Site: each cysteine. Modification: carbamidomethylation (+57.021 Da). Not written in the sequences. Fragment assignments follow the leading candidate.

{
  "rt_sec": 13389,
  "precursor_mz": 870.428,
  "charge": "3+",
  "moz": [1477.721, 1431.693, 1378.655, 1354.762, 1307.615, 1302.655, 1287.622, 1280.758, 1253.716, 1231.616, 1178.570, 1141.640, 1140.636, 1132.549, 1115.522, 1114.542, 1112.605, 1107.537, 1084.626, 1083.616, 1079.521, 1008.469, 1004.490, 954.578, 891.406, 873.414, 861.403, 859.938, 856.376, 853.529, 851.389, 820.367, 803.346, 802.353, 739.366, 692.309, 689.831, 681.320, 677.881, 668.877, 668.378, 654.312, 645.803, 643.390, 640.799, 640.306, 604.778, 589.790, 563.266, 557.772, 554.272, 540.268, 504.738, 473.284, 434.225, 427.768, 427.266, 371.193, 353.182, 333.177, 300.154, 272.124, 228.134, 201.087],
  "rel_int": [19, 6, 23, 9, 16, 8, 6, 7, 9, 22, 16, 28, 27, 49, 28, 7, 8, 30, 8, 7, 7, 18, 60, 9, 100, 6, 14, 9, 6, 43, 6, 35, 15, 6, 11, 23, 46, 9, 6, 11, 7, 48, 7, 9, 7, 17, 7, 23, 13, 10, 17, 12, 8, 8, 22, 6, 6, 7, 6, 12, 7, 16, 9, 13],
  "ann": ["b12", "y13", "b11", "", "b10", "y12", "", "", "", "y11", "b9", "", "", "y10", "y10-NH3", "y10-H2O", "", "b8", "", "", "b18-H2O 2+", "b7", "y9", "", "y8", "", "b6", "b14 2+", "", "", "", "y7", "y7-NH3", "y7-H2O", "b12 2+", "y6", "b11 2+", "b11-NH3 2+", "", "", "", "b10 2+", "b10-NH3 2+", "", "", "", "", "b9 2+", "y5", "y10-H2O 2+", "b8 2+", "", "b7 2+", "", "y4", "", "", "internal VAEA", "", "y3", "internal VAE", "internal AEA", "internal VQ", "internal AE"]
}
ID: WQNRFEFVAEAVQLAQEETGEK
Match confidence: high
Elemental formula: C116H173N31O38; Intensity explained: 74%; Cleavages seen: 14 of 21; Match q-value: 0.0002; Precursor neutral mass: 2608.262 Da

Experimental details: Cleavage enzyme: trypsin. Recorded with HCD fragmentation (instrument: Q Exactive).